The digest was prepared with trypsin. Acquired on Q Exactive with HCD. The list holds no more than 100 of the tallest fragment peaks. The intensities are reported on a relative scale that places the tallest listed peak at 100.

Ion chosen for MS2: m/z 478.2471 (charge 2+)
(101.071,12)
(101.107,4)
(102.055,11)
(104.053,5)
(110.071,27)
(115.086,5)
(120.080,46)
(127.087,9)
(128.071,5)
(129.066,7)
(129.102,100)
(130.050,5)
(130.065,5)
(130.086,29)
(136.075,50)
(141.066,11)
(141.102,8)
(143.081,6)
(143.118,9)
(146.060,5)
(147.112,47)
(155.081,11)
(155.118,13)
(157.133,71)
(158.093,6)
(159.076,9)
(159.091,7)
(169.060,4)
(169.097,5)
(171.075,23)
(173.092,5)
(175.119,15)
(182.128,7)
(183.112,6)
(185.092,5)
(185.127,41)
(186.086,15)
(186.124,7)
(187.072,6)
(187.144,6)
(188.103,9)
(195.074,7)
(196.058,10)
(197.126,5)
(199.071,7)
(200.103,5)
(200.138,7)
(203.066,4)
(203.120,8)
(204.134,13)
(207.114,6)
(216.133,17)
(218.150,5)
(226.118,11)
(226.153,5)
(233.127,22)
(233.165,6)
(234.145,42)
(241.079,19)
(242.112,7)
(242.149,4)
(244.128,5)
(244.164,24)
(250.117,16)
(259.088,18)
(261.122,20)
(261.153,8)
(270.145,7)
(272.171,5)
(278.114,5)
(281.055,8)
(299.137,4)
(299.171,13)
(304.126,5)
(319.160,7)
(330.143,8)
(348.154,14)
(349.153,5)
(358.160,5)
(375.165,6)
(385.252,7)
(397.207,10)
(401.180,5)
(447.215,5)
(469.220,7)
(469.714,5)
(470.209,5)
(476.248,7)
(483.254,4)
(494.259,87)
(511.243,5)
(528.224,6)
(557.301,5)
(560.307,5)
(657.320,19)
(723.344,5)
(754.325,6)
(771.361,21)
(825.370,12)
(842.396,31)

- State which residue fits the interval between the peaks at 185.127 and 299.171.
  Gap of 114.044 observed, consistent with residue mass 114.043 for asparagine (N).

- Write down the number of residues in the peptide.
  8 amino acid residues.

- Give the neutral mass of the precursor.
  (m/z − 1.00728) × 2 = 954.480 Da.

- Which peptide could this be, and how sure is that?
  * IANYPYSK, probability 0.99

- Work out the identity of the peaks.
  imm K 101.107
y1-H2O 129.102
y1-NH3 130.086
imm Y 136.075
y1 147.112
a2 157.133
b2 185.127
y2-H2O 216.133
y2 234.145
b3 299.171
internal-PYS-H2O 330.143
internal-PYS 348.154
internal-NYP 375.165
y3 397.207
y4-H2O 476.248
y4 494.259
y5 657.320
y6 771.361
y7-NH3 825.370
y7 842.396

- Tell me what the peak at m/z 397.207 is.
  The peak at m/z 397.207 is y3: the last 3 residues (YSK), charge 1+.

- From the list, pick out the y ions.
  y1, y2, y3, y4, y5, y6 and y7.